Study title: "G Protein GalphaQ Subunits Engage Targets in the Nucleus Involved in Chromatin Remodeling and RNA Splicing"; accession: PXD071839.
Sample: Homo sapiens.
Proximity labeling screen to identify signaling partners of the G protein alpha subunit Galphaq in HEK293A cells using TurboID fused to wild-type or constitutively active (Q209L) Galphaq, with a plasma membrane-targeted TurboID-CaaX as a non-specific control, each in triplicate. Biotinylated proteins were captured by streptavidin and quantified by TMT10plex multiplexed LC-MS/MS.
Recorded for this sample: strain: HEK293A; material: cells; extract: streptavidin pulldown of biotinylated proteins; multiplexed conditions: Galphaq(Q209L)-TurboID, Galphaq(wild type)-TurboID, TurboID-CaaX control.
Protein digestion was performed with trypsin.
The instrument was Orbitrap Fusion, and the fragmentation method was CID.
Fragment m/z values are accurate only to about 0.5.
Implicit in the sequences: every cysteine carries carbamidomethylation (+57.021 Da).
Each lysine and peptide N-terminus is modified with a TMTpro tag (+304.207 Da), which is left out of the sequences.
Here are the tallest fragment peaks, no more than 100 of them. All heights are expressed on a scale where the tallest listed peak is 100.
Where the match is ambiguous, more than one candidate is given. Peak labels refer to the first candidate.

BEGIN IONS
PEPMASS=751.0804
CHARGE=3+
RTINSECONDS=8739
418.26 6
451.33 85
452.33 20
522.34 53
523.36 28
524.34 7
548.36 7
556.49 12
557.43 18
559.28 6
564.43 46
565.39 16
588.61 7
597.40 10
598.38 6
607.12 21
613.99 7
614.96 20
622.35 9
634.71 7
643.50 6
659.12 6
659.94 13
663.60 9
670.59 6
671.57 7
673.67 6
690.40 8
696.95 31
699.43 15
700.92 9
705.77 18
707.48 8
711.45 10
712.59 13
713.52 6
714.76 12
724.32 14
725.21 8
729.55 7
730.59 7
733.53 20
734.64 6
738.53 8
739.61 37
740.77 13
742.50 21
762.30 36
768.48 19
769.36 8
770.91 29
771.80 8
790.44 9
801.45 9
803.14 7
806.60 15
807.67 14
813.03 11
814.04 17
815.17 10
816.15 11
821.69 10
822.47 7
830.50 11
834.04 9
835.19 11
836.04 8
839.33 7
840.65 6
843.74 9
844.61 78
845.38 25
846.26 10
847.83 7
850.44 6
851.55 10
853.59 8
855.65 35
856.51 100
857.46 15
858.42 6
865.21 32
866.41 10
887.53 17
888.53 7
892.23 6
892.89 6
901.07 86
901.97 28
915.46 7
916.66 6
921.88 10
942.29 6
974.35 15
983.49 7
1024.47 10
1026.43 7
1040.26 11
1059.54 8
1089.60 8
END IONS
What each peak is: b1 at 418.26; y1 at 451.33; y1+i at 452.33; y2 at 564.43; y2+i at 565.39; y3 at 711.45; y10²⁺ at 739.61; b10²⁺ at 742.50; y4 at 768.48; y4+i at 769.36; b11²⁺ at 770.91; b12²⁺ at 844.61; b5 at 887.53; b5+i at 888.53; b13²⁺ at 901.07; y5 at 915.46; b7 at 1089.60
Best hit: IIQDLSDSCFGFLK
Match confidence: 90%
Next best: -
Modified residues: only the fixed ones | Mass error: -1.0 ppm | Matched intensity: 32% | Bond coverage: 9 of 13 | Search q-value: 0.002 | Source protein: Conserved oligomeric Golgi complex subunit 2 (COG2, Q14746) | Residues: 571-584 | Taxon: Homo sapiens | Order not fixed by the main ion series: I2-D4, S6-D7, S8-C9